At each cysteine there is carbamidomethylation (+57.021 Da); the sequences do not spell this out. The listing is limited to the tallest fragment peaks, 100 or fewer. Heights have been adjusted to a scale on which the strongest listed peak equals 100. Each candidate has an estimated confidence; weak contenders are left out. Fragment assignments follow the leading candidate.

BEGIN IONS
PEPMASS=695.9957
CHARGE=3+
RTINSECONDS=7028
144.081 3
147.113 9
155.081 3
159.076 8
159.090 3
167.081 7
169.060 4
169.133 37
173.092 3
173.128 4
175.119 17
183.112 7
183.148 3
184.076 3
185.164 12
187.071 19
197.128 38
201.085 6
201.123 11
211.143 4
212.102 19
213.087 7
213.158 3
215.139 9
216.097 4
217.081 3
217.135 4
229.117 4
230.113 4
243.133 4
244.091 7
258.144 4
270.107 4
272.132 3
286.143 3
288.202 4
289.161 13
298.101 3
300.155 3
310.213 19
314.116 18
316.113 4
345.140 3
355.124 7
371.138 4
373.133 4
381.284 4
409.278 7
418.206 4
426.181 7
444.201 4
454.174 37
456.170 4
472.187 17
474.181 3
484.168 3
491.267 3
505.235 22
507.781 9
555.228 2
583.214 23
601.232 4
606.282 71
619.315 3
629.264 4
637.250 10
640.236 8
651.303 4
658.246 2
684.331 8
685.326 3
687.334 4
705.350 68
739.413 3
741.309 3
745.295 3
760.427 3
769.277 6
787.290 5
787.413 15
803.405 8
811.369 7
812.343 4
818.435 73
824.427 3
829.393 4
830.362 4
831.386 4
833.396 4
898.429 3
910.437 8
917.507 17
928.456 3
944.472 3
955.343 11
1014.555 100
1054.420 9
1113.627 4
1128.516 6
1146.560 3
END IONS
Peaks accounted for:
mz,ion
175.119,y1 +R
289.161,y2 +N
418.206,y3 +E
505.235,y4 +S
606.282,y5 +T
705.350,y6 +V
818.435,y7 +L
917.507,y8 +V
1014.555,y9 +P
507.781,y9 2+
1113.627,y10 +V
314.116,b3 +[-17.0265]-QMA
371.138,b4 +G
472.187,b5 +T
601.232,b6 +E
658.246,b7 +G
787.290,b8 +E
272.132,y2-NH3
687.334,y6-H2O
454.174,b5-H2O
583.214,b6-H2O
640.236,b7-H2O
769.277,b8-H2O
955.343,b10-H2O
1054.420,b11-H2O
159.076,internal GT
169.060,internal EG-H2O
169.133,internal VP-CO
173.128,internal VT-CO
183.112,internal VT-H2O
185.164,internal VL-CO
187.071,internal EG
197.128,internal VP
201.123,internal VT
212.102,internal AGT-H2O
213.158,internal VL
216.097,internal EN-CO
217.081,internal SE
229.117,internal EV
230.113,internal AGT
244.091,internal EN
298.101,internal EGE-H2O
310.213,internal PVL
316.113,internal EGE
345.140,internal GTEG
373.133,internal EGEG
409.278,internal VPVL
Rank 1: [-17.0265]-QMAGTEGEGEVPVLVTSENR
P(correct): 99%
Modifications: cyclisation to pyroglutamate on the N-terminus
Chemical formula: C86H140N24O34S
Precursor error: -1.5 ppm
Cleavages seen: 16 of 19
Protein's organism: Mus musculus
Observed mass: 2084.965 Da
Order not shown by the fragments: Q1-A3, G9-E10

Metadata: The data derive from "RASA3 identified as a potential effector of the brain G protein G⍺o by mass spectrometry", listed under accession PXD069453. The sample was taken from Mus musculus. The sample: material: whole brain lysate immunoprecipitate; treatment: anti-Gαo IP, GTPγS; dose: 100 µM nucleotide; extract: gel plug in-gel tryptic digest. Peptides were generated by digestion with trypsin. Spectra from Q Exactive Plus.